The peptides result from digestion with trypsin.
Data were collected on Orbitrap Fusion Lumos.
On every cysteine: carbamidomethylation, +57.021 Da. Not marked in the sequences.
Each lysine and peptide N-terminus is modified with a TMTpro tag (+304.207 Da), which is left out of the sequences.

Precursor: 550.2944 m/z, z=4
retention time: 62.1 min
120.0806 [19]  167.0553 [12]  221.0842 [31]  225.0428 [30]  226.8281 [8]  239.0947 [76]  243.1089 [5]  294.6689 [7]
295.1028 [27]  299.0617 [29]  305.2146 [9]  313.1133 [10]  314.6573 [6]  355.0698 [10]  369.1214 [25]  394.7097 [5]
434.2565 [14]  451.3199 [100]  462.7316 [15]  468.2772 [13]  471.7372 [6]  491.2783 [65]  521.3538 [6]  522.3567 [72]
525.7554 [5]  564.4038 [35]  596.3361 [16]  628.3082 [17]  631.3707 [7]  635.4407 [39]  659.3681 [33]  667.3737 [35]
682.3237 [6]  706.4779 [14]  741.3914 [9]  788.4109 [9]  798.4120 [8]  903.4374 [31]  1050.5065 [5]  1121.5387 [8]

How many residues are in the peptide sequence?
It has 15 residues.

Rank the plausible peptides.
EGPAEDFANQEAIAK (0.99)

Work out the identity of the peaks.
imm(F) 120.08 | NQ internal 243.11 | tag ion 305.21 | b1 434.26 | y1 451.32 | b2 491.28 | y2 522.36 | a4 631.37 | y3 635.44 | b4 659.37 | y4 706.48 | b5 788.41 | b6 903.44 | b7 1050.51 | b8 1121.54

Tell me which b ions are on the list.
b1, b2, b4, b5, b6, b7 and b8.